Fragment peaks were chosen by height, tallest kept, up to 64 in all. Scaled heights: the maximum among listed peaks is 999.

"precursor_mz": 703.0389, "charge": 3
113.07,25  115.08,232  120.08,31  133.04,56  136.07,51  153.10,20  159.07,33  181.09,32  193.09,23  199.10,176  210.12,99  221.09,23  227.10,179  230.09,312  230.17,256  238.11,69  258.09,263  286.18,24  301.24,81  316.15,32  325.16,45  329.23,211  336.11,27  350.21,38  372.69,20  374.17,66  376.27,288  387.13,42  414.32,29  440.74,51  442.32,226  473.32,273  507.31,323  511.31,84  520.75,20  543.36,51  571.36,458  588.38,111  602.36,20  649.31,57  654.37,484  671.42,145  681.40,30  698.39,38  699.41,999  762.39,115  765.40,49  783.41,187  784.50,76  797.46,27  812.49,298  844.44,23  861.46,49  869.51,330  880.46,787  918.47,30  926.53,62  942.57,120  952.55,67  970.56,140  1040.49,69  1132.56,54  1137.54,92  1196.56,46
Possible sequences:
1. (tmt)-VIEQLGTPC(cam)PEFMK(tmt) (confidence 0.99)
Theoretical neutral mass: 2106.1259 Da; Precursor mass error: -14.7 ppm; Residues whose order the peaks leave open: none
Peak labels: 120.08 F immonium, 133.04 C(cam) immonium, 159.07 GT internal, 181.09 TP-H2O internal, 199.10 TP internal, 227.10 PE internal, 230.09 PC(cam)-CO internal, 230.17 cleaved tag, 258.09 PC(cam) internal, 301.24 a1, 329.23 b1, 374.17 PEF internal, 376.27 y1, 387.13 C(cam)PE internal, 414.32 a2, 440.74 y5++, 442.32 b2, 507.31 y2, 520.75 y6++, 543.36 a3, 571.36 b3, 654.37 y3, 671.42 a4, 681.40 b4-H2O, 699.41 b4, 765.40 y4-H2O, 783.41 y4, 784.50 a5, 812.49 b5, 869.51 b6, 880.46 y5, 942.57 a7, 952.55 b7-H2O, 970.56 b7, 1040.49 y6, 1137.54 y7

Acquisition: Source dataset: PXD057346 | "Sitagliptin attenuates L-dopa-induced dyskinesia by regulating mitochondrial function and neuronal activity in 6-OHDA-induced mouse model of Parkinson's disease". organism=Mus musculus. Sample conditions: run type: fraction series; material: striatum; mixed conditions: vehicle + L-dopa and sitagliptin + L-dopa; fraction: fraction 05. Proteins were cut into peptides with trypsin. Setup: Orbitrap Exploris 240, HCD.